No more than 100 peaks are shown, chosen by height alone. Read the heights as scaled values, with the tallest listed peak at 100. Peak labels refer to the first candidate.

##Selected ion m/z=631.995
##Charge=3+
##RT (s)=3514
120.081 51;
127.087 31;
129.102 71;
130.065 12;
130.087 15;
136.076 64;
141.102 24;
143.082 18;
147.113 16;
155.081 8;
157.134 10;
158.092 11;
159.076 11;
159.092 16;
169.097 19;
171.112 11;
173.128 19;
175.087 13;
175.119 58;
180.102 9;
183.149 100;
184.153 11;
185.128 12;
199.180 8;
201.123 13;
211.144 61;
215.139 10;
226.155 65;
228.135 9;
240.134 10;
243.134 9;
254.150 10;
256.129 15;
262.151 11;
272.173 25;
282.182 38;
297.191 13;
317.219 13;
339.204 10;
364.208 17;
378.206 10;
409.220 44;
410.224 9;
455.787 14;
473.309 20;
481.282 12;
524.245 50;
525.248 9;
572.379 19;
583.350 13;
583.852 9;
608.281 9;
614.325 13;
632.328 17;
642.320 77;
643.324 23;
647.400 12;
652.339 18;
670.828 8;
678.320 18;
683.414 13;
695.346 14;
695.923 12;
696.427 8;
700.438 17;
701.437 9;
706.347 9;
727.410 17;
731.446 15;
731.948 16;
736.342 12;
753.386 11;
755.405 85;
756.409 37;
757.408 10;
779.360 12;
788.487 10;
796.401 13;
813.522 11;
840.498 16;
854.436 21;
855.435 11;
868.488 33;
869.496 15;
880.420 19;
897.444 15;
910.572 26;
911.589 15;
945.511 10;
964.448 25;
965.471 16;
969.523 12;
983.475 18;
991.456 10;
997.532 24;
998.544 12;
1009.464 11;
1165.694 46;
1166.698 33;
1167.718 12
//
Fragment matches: 120.081 Imm-F | 158.092 y1-NH3 | 171.112 b2 | 175.119 y1 | 262.151 y2 | 378.206 b7^2 | 409.220 y3 | 410.224 y3+i | 524.245 y4 | 525.248 y4+i | 614.325 a6 | 642.320 b6 | 643.324 b6+i | 678.320 y5-NH3 | 695.346 y5 | 727.410 a7 | 755.405 b7 | 756.409 b7+i | 757.408 b7+2i | 796.401 y6 | 840.498 a8 | 868.488 b8 | 869.496 b8+i | 880.420 y7-NH3 | 897.444 y7 | 997.532 b9 | 998.544 b9+i | 1009.464 y8-NH3
Best candidate: LGRGEELLETTK(carb)DFSR [highly likely, 90%]
PTMs: carbamylation on K12
Matched intensity: 34%
Protein match: Aqr protein (PTSG_05437, F2UAF5)
Position in protein: 917-932
Protein's organism: Salpingoeca rosetta
Order not shown by the fragments: L1-G2, R3-E6

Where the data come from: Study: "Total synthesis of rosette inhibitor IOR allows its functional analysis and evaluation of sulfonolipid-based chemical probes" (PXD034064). Peptides were produced with trypsin as the protease.